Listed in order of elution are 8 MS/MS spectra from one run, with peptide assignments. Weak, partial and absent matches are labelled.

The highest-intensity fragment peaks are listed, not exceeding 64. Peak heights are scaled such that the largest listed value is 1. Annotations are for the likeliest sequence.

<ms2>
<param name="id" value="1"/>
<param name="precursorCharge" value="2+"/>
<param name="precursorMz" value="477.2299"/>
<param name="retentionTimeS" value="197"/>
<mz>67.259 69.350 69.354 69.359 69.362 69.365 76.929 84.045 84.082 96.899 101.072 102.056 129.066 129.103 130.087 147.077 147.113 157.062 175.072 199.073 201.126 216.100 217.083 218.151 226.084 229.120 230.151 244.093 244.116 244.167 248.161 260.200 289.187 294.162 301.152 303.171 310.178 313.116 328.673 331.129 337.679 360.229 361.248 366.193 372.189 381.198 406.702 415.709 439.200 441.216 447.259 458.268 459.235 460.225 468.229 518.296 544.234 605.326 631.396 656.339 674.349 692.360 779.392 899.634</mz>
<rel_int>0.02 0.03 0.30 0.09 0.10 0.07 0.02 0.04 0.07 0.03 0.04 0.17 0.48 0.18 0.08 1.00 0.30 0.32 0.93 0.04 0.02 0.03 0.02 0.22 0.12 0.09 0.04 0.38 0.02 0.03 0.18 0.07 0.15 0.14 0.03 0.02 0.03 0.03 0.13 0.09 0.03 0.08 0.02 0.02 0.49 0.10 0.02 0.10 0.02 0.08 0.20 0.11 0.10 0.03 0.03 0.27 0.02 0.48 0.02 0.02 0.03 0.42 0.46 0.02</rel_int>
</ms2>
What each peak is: -
Proposed sequence: unassigned
Neutral mass: 952.445 Da

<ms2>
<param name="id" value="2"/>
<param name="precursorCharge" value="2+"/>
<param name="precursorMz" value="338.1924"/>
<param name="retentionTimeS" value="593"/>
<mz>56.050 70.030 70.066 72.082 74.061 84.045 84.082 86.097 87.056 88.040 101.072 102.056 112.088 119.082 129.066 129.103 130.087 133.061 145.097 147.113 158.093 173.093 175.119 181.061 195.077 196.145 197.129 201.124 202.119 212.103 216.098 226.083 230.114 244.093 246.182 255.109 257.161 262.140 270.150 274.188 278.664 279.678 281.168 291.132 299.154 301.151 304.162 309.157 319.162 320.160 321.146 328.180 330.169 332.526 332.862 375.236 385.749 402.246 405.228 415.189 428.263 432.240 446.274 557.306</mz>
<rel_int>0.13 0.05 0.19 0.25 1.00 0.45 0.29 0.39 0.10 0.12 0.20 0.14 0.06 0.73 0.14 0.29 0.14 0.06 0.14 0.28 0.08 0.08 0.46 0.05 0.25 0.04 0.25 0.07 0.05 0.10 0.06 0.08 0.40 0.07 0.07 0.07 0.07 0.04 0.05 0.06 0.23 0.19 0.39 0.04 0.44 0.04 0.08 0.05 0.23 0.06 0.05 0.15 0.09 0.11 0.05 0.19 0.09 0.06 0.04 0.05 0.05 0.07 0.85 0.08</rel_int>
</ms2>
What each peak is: -
Proposed sequence: unidentified
Neutral mass: 674.370 Da

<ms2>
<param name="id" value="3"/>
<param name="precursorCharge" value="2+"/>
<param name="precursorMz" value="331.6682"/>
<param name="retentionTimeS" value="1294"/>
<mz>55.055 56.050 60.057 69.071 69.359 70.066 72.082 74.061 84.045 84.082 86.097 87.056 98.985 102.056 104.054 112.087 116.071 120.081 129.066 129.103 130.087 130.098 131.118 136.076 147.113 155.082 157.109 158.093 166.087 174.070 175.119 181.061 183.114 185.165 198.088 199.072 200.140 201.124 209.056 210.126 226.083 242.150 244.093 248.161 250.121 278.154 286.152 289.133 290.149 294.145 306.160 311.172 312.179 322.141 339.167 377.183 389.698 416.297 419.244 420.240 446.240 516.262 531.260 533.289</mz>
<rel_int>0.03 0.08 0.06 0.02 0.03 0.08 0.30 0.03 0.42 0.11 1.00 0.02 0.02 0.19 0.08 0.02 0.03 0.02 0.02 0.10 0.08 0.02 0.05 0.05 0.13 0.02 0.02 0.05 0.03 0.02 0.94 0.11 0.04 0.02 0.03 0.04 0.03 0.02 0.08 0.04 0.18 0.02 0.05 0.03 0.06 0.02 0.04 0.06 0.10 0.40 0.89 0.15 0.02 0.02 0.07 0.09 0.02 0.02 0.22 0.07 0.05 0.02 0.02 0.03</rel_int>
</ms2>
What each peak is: -
Proposed sequence: none found
Neutral mass: 661.322 Da

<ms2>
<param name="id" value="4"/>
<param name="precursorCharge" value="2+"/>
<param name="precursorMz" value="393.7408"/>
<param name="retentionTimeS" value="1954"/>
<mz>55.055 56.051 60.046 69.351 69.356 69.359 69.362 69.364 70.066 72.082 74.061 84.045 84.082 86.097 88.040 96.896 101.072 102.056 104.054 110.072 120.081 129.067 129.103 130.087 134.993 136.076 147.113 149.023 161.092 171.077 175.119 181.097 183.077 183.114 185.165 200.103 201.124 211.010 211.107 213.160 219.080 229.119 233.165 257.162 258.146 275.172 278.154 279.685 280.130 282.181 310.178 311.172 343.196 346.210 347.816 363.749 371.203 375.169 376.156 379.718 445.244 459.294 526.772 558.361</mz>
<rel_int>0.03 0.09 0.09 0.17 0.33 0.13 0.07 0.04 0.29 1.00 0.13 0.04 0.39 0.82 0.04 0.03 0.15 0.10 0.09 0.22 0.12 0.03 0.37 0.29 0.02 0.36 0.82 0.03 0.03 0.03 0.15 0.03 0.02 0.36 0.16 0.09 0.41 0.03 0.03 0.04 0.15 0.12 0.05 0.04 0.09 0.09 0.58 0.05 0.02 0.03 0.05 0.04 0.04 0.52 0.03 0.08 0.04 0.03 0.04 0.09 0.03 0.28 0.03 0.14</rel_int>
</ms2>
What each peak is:
147.113,y1
275.172,y2
346.210,y3
459.294,y4
558.361,y5
279.685,y5 2+
229.119,b2
129.103,y1-H2O
130.087,y1-NH3
257.162,y2-H2O
258.146,y2-NH3
211.107,b2-H2O
310.178,b3-H2O
102.056,a1
201.124,a2
185.165,internal VI-CO
200.103,internal AQ
213.160,internal VI
72.082,imm V
84.045,imm E-H2O
84.082,imm K-NH3
86.097,imm L/I
101.072,imm Q
Proposed sequence: EVVIAQK
Confidence: 90%
Calculated mass: 785.4647 Da | Source protein: Protein transport protein Sec31A (Sec31a, Q3UPL0) | Neutral mass: 785.467 Da

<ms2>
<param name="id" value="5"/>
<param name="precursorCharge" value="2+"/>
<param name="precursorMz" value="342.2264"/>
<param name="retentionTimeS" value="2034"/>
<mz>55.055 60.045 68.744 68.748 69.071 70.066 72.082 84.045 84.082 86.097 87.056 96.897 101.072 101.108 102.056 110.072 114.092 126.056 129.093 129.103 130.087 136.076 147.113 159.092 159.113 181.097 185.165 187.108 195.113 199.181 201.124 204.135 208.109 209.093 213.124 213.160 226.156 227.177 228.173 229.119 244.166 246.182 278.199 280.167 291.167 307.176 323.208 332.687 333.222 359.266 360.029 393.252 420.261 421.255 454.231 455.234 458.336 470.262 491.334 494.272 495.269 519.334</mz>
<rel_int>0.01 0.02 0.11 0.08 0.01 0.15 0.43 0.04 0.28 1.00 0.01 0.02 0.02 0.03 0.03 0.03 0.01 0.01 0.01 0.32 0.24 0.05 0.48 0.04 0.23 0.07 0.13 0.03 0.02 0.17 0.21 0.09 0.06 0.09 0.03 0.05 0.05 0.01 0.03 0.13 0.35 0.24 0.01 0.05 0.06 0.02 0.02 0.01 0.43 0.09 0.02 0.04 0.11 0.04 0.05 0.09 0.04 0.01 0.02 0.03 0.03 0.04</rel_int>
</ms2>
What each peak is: -
Proposed sequence: unknown
Neutral mass: 682.438 Da

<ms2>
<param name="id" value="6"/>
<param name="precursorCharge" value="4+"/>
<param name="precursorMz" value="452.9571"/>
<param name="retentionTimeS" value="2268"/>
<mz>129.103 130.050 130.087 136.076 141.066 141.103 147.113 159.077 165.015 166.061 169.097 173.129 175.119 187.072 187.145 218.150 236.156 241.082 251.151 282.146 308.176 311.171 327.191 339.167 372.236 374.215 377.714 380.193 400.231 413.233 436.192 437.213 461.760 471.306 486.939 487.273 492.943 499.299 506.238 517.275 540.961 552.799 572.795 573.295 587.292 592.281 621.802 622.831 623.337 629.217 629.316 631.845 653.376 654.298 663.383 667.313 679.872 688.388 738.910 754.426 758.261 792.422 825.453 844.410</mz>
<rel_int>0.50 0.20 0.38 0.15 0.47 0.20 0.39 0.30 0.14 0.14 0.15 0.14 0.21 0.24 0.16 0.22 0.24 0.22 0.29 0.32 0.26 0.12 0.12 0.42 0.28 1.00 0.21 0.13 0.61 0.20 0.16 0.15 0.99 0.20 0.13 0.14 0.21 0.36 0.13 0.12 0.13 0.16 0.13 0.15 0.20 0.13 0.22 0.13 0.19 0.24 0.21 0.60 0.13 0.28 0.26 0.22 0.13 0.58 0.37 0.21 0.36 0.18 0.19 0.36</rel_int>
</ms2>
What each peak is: -
Proposed sequence: no reliable match
Neutral mass: 1807.799 Da

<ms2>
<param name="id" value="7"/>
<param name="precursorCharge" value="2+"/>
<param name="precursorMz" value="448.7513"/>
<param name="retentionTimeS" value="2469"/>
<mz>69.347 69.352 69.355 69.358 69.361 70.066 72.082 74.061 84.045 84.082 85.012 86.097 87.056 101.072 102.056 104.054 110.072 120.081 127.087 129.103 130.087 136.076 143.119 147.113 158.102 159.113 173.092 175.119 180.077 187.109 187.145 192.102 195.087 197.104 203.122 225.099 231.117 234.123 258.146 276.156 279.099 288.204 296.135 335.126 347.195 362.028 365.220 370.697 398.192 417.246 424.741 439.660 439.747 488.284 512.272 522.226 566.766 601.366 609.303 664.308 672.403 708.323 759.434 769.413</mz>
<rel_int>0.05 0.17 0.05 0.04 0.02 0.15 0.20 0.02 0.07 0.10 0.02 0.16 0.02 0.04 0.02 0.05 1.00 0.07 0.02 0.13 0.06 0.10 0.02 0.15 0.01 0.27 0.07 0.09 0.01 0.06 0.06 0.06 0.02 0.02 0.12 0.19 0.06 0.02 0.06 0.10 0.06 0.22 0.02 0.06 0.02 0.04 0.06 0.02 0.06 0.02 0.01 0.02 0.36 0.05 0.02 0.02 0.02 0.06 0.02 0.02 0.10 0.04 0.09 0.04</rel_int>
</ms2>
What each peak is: -
Proposed sequence: no reliable match
Neutral mass: 895.488 Da

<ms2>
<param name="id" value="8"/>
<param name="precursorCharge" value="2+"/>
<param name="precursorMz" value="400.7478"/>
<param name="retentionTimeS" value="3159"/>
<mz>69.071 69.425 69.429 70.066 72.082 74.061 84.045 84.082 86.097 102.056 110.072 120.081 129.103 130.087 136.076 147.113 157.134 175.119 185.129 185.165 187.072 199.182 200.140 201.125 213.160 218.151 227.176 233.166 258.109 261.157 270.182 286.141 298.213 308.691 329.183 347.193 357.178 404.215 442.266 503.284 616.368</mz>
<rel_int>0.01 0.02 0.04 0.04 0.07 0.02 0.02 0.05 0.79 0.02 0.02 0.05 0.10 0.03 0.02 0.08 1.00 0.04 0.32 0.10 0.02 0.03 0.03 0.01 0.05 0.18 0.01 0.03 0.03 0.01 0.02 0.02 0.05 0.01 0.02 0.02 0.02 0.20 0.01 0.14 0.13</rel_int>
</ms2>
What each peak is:
147.113,y1
218.151,y2
347.193,y3
404.215,y4
616.368,y6
308.691,y6 2+
185.129,b2
129.103,y1-H2O
130.087,y1-NH3
200.140,y2-H2O
201.125,y2-NH3
329.183,y3-H2O
157.134,a2
185.165,internal VL-CO
187.072,internal GE
213.160,internal VL
258.109,internal GEA
270.182,internal VLG
72.082,imm V
84.045,imm E-H2O
84.082,imm K-NH3
86.097,imm L/I
102.056,imm E
Proposed sequence: LAVLGEAK
Confidence: 50%
Runners-up: LALVGEAK (confidence 30%)
Neutral mass: 799.481 Da

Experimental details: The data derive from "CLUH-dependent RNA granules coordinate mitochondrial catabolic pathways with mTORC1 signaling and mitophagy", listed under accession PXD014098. Taxon: Mus musculus. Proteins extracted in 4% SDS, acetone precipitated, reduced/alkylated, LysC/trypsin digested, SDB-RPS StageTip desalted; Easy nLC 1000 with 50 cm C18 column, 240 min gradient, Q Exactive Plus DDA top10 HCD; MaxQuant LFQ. Conditions of this sample: material: primary hepatocytes; genotype: liver-specific Cluh knockout. The protease used was trypsin. Fragmentation = HCD.